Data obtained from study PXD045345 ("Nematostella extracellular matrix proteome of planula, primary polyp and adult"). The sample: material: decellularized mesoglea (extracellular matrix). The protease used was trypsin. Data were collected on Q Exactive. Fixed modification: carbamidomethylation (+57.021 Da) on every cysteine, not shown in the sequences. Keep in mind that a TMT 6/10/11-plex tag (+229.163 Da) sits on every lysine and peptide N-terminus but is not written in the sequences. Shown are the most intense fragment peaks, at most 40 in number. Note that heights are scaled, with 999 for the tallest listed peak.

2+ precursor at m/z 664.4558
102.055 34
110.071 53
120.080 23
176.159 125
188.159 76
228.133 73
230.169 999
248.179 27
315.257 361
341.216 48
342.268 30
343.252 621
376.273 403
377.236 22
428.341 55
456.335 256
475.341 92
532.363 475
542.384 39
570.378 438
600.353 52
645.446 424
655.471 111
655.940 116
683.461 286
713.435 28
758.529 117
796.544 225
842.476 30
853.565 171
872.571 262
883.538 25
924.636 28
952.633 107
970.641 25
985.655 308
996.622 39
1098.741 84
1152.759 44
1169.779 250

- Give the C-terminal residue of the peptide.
  Lysine, symbol K.

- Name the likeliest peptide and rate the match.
  IINILGVK
ID confidence: high

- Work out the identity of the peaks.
  tag ion 230.169
b1 343.252
y3 532.363
b3 570.378
y4 645.446
y1 376.273
a1 315.257
y7 985.655
b4 683.461
y6 872.571
b2 456.335
b5 796.544
b6 853.565
y5 758.529
prec-NH3²⁺ 655.940
a4 655.471
b7 952.633
y2 475.341
internal IN 228.133
a2 428.341
internal INI 341.216
a3 542.384
a7 924.636